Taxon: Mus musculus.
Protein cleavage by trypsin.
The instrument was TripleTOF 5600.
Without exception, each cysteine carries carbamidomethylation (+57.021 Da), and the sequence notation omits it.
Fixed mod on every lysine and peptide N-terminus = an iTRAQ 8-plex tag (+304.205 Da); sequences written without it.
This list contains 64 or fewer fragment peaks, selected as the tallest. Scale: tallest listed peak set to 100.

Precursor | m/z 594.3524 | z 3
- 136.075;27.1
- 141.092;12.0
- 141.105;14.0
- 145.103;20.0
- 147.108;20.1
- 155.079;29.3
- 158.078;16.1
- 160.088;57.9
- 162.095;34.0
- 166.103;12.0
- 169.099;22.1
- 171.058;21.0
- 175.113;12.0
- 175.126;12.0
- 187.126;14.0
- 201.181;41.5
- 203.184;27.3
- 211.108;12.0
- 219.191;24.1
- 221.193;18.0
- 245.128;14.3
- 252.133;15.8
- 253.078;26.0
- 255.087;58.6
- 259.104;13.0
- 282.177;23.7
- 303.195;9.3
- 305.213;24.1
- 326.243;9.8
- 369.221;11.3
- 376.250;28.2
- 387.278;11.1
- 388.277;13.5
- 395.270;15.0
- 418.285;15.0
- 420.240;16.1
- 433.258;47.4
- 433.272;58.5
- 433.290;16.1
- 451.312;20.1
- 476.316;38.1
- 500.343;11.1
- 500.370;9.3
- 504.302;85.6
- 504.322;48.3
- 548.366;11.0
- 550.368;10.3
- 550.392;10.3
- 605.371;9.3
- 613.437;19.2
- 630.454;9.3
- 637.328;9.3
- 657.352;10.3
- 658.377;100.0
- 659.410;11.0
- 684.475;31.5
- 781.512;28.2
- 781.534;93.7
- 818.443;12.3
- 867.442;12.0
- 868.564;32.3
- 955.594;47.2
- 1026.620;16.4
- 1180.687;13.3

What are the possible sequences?
AGAPGPASSPALLVLR (very strong, 99%)

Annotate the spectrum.
- 252.13: int. PGP
- 305.21: intact tag
- 326.24: int. LLV
- 376.25: b1
- 387.28: y3
- 433.27: b2
- 476.32: a3
- 504.30: b3
- 613.44: y5
- 658.38: b5
- 684.48: y6
- 781.53: y7
- 868.56: y8
- 955.59: y9
- 1026.62: y10
- 1180.69: y12

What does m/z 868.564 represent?
m/z: 868.564 | Ion: y8 | Description: the last 8 residues (SPALLVLR), charge 1+

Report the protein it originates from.
E3 ubiquitin-protein ligase RNF169 (Rnf169, E9Q7F2), residues 36 to 51.

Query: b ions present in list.
b1, b2, b3 and b5.

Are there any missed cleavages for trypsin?
No site was missed.